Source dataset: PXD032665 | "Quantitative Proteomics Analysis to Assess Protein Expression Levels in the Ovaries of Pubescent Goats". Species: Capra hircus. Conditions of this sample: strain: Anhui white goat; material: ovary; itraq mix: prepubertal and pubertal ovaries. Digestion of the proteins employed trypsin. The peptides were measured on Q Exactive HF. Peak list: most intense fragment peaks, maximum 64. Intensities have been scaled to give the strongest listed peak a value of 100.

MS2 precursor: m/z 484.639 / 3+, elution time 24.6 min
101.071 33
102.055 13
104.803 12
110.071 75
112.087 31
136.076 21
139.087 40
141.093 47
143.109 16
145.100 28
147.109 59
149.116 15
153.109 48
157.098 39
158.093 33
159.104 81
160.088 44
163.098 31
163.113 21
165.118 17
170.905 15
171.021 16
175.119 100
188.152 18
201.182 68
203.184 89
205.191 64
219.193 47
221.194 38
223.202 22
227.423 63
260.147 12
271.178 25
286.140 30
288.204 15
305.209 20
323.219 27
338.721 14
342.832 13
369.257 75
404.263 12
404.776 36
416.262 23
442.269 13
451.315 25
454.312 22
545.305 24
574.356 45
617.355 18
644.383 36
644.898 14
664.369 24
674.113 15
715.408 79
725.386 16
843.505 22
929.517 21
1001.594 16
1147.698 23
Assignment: [iTRAQ8plex]-K[iTRAQ8plex]AVEQIR (confidence 90%); or [iTRAQ8plex]-K[iTRAQ8plex]AVEQLR (confidence 10%)
I/L variants: identical fragment masses.
PTMs: an iTRAQ 8-plex tag on the N-terminus and an iTRAQ 8-plex tag on K1; Molecular formula: C50[13C]14H114N18[15N]2O17; Calculated mass: 1450.9081 Da; Bonds covered: 6 of 6
Labelled peaks for the leading candidate: 101.071 -> Imm-Q, 102.055 -> Imm-E, 112.087 -> Imm-R-NH3, 158.093 -> y1-NH3+, 175.119 -> y1+, 271.178 -> y2-NH3+, 288.204 -> y2+, 369.257 -> b1++, 404.776 -> b2++, 416.262 -> y3+, 454.312 -> b3++, 545.305 -> y4+, 574.356 -> b5-NH3++, 715.408 -> y6+, 1147.698 -> b5-NH3+